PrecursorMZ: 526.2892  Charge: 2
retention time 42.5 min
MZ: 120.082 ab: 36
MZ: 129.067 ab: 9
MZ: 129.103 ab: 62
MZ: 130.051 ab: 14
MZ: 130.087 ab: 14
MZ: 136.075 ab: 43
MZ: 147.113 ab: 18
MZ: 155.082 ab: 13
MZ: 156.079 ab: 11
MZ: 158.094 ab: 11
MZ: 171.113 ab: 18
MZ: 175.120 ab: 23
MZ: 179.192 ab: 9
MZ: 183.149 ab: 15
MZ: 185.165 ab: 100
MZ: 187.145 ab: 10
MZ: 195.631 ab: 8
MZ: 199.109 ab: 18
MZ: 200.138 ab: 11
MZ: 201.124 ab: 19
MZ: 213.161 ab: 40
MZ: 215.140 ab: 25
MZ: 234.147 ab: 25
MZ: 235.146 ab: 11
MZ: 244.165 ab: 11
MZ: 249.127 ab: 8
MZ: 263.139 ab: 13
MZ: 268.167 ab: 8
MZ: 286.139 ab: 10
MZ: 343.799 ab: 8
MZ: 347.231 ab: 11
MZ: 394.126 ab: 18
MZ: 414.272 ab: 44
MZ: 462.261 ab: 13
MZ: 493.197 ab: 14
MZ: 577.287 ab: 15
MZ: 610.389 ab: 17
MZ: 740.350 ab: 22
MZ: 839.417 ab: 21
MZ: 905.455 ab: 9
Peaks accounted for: 147.113 is y1 +K | 234.147 is y2 +S | 347.231 is y3 +L | 462.261 is y4 +D | 577.287 is y5 +D | 740.350 is y6 +Y | 839.417 is y7 +V | 213.161 is b2 +VI | 129.103 is y1-H2O | 130.087 is y1-NH3 | 185.165 is a2 | 201.124 is internal LS | 235.146 is internal VY-CO | 263.139 is internal VY | 394.126 is internal YDD | 493.197 is internal VYDD | 136.075 is imm. Y
First choice: VIVYDDLSK [high, 99%]
Modified residues: none
Share of listed intensity explained: 57%
Bonds covered: 7 of 8
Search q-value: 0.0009
Measured neutral mass: 1050.564 Da
Specificity: one end was not made by the enzyme

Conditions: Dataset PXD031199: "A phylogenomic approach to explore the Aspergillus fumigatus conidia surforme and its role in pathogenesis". Conditions of this sample: material: conidial surface peptides (trypsin shaving); medium: potato dextrose agar. The sample was digested using trypsin. Spectra were acquired on Q Exactive HF.